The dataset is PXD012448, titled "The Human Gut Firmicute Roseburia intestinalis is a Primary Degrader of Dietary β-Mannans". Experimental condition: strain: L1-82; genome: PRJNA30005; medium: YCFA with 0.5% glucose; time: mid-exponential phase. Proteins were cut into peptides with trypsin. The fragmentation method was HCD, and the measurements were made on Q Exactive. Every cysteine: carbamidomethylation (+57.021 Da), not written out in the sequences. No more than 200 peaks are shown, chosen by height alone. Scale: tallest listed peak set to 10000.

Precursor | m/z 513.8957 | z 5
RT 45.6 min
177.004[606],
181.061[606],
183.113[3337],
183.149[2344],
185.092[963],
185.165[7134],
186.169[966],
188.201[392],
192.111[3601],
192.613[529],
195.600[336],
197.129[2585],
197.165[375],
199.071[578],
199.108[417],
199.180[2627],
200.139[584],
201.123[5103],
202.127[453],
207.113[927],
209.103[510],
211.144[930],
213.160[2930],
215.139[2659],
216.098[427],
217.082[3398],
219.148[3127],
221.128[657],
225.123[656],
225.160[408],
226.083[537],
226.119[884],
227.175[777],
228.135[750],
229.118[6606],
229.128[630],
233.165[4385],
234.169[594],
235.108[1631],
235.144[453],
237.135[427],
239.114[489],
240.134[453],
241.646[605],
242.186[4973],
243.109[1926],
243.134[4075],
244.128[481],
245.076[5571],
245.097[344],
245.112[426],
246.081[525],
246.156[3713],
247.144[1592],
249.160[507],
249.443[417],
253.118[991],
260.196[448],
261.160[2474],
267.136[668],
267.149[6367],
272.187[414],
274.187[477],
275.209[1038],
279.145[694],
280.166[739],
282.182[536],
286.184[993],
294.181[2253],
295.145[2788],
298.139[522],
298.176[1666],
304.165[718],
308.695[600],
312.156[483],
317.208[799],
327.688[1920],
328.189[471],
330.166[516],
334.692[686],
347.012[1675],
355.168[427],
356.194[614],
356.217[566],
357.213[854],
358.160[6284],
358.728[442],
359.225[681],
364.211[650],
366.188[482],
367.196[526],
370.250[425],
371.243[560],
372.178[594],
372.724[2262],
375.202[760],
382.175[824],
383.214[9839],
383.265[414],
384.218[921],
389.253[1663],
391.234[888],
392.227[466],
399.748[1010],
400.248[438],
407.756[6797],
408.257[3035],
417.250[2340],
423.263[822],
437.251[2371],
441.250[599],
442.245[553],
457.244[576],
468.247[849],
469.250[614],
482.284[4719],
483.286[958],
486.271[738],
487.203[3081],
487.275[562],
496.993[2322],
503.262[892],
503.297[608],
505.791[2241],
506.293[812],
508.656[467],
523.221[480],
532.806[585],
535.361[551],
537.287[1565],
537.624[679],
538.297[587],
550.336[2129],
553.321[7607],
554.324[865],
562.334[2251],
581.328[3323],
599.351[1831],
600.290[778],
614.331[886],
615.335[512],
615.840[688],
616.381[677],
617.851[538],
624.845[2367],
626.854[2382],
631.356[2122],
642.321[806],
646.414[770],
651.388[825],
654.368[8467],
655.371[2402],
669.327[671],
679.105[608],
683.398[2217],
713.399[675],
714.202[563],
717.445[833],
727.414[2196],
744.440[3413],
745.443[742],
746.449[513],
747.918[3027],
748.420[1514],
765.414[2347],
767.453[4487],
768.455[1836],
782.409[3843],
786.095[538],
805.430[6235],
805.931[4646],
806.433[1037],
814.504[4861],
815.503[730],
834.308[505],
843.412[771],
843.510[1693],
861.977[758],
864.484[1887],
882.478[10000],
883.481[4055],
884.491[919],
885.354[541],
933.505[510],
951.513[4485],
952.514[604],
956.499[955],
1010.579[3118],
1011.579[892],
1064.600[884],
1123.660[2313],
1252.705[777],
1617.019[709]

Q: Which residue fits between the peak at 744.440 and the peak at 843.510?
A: gap=99.070; residue=valine (V); residue mass=99.068

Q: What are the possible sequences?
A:
- IKFLNQVIDELELKDITAVHAR [almost certain]

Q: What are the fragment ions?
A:
246.156 → y2 +AR
383.214 → y3 +H
192.111 → y3++
482.284 → y4 +V
241.646 → y4++
553.321 → y5 +A
654.368 → y6 +T
327.688 → y6++
767.453 → y7 +I
882.478 → y8 +D
1010.579 → y9 +K
505.791 → y9++
1123.660 → y10 +L
562.334 → y10++
1252.705 → y11 +E
626.854 → y11++
683.398 → y12++ +L
747.918 → y13++ +E
805.430 → y14++ +D
537.287 → y14+++
861.977 → y15++ +I
242.186 → b2 +IK
389.253 → b3 +F
616.381 → b5 +LN
308.695 → b5++
744.440 → b6 +Q
372.724 → b6++
843.510 → b7 +V
229.128 → y2-NH3
366.188 → y3-NH3
617.851 → y11-H2O++
225.160 → b2-NH3
371.243 → b3-H2O
599.351 → b5-NH3
727.414 → b6-NH3
364.211 → b6-NH3++
312.156 → internal DIT-H2O
328.189 → internal VID
330.166 → internal DIT
356.194 → internal LNQ
356.217 → internal LEL
357.213 → internal LKD
358.160 → internal IDE
372.178 → internal ELE
375.202 → internal FLN
487.203 → internal DELE
503.262 → internal FLNQ
503.297 → internal KFLN
192.613 → y3++ isotope
384.218 → y3 isotope
483.286 → y4 isotope
506.293 → y9++ isotope
537.624 → y14+++ isotope
554.324 → y5 isotope
655.371 → y6 isotope
745.443 → b6 isotope
746.449 → b6 2nd isotope
748.420 → y13++ isotope
768.455 → y7 isotope
805.931 → y14++ isotope
806.433 → y14++ 2nd isotope
883.481 → y8 isotope
884.491 → y8 2nd isotope
1011.579 → y9 isotope

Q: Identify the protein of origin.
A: Ribosomal RNA small subunit methyltransferase G (rsmG, C7GCL4), residues 112 to 133.

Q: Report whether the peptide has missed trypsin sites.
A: 2 missed: after K2 and K14.

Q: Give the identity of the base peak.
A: Peak at m/z 882.478, assigned y8: the last 8 residues (DITAVHAR), charge 1+.

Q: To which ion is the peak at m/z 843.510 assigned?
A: The identity of the m/z 843.510 peak is b7: the first 7 residues (IKFLNQV), charge 1+.